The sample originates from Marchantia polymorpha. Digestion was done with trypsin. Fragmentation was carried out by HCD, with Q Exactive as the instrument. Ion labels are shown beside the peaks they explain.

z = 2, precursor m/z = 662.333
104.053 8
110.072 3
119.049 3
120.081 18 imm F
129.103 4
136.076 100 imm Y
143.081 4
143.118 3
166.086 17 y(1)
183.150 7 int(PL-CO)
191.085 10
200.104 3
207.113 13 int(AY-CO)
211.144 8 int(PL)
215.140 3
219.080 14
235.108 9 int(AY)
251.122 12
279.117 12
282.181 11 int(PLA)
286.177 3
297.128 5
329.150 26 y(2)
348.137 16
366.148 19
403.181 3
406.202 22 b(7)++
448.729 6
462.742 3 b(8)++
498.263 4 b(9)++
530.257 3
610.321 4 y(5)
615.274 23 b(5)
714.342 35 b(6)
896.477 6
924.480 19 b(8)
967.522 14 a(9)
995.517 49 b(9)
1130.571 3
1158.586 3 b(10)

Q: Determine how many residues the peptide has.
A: Peptide length = 11 residues.

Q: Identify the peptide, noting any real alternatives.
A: IRDDDVPLAYF - almost certain

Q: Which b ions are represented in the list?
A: b5, b6, b7, b8, b9 and b10.